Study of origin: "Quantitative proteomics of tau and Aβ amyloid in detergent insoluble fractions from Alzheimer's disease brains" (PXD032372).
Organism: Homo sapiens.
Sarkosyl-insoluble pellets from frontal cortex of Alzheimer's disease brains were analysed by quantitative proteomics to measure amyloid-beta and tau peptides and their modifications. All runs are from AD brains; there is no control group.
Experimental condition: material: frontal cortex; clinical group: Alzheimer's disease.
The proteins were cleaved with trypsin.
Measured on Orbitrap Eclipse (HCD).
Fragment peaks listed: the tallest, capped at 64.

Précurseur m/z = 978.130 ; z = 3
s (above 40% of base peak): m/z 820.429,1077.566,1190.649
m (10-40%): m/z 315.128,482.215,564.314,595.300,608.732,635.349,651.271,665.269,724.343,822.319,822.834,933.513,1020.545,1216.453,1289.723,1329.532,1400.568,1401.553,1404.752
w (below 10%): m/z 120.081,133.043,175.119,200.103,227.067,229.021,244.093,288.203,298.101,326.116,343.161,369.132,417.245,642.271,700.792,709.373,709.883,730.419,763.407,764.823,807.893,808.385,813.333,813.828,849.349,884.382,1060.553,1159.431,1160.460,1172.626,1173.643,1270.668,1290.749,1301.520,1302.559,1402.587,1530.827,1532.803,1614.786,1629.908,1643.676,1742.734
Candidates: {"AC(cam)HILEC(cam)C(cam)DGLAQDVIGSIGQAFELR": "99%"}
Elemental formula: C123H198N36O41S3
Cleavages seen: 22 of 25
Species: Homo sapiens
Precursor neutral mass: 2931.368 Da
Order taken from the database: A1-H3, C8-D9
Ion assignments:
1077.566,y10
820.429,y7
1190.649,y11
1329.532,b11
1020.545,y9
1216.453,b10
933.513,y8
724.343,b6
315.128,internal AQD
1400.568,b12
665.269,b11++
1404.752,y13
635.349,y5
482.215,b4
608.732,b10++
595.300,b5
1289.723,y12
564.314,y4
244.093,internal QD
288.203,y2
175.119,y1
763.407,y6
369.132,b3
1159.431,b9
700.792,b12++
343.161,internal QDV
417.245,y3
200.103,internal AQ
133.043,imm. C(cam)
813.828,b14-NH3++
764.823,b13++
884.382,b7
813.333,b14-H2O++
1532.803,y14
1643.676,b14
120.081,imm. F
1742.734,b15
1172.626,y11-H2O